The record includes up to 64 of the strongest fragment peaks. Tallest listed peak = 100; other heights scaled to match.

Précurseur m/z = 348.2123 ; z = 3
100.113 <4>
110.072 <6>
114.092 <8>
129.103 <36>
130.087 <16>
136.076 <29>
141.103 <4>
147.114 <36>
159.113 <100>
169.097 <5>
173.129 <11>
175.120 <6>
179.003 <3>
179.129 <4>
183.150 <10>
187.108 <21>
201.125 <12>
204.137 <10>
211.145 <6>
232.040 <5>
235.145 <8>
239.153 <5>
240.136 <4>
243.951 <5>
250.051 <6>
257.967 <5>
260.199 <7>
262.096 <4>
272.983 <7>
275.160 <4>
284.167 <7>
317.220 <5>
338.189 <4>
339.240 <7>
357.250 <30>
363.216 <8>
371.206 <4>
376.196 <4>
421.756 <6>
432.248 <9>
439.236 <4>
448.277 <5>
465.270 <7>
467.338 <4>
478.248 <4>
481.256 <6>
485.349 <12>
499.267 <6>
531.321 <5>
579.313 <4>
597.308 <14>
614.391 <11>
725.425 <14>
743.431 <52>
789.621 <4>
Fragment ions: 129.103 y1-H2O, 130.087 y1-NH3, 147.114 y1, 173.129 a2, 179.129 y3 2+, 201.125 b2, 260.199 y2, 339.240 y3-H2O, 357.250 y3, 363.216 y6-H2O 2+, 421.756 y7 2+, 465.270 y8 2+, 467.338 y4-H2O, 485.349 y4, 614.391 y5, 725.425 y6-H2O, 743.431 y6
Candidate sequences:
* LSVEEKPIK (very high, 99%)
PTMs: none; Formula: C47H83N11O15; Calculated mass: 1041.6070 Da; Precursor mass error: +7.7 ppm; Matched intensity: 44%; Protein: ATP-dependent RNA helicase SUV3, mitochondrial (SUV3, P32580); Residues: 384-392; Measured neutral mass: 1041.615 Da; Order not fixed by the main ion series: none

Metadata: The sample material stems from Saccharomyces cerevisiae. The sample: material: mitochondria; genotype: fmp40 deletion; method: Orbitrap Exploris 480, DDA positive mode. Digested with trypsin. Fragment ions were generated by HCD.